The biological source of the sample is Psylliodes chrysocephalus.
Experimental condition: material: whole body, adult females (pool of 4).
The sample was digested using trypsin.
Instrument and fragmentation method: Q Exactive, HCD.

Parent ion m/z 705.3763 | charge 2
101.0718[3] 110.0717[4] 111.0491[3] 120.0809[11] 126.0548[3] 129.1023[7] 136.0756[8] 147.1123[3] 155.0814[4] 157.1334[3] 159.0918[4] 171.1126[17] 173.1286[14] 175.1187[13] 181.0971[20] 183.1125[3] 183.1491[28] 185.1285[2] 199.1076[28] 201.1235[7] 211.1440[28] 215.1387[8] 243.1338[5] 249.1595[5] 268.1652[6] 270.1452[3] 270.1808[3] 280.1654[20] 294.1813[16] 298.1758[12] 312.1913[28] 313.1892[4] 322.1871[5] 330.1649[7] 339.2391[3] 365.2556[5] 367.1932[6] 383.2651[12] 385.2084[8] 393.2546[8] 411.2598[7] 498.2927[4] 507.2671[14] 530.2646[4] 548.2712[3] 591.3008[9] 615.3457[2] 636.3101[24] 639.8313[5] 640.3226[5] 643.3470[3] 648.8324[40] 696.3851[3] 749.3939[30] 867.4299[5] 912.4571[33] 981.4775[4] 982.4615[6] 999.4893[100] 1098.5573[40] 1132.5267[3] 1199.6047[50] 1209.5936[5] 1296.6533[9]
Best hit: LPTVSYLENAFR 99%
Calculated mass: 1408.7351 Da
Error: +2.1 ppm
Share of listed intensity explained: 86%
Taxon: Psylliodes chrysocephalus
Precursor neutral mass: 1408.738 Da
Order taken from the database: N9-A10
Peak identities: y8 (999.4893), y10 (1199.6047), y11++ (648.8324), y9 (1098.5573), y7 (912.4571), y6 (749.3939), b2 (211.1440), int(PT) (199.1076), b3 (312.1913), a2 (183.1491), y5 (636.3101), int(PT-H2O) (181.0971), int(PTV-H2O) (280.1654), int(PT-CO) (171.1126), b3-H2O (294.1813), int(TV-CO) (173.1286), y4 (507.2671), y1 (175.1187), int(PTV) (298.1758), a4 (383.2651), immonium F (120.0809), y11 (1296.6533), y10-H2O++ (591.3008), immonium Y (136.0756), int(PTVS) (385.2084), int(LE-CO) (215.1387), int(TV) (201.1235), b4 (411.2598), y8-NH3 (982.4615), int(LE) (243.1338), y2 (322.1871), y11-H2O++ (639.8313), y11-NH3++ (640.3226), b5 (498.2927), y8-H2O (981.4775), int(TV-H2O) (183.1125), int(PTVSY) (548.2712), b6-H2O (643.3470)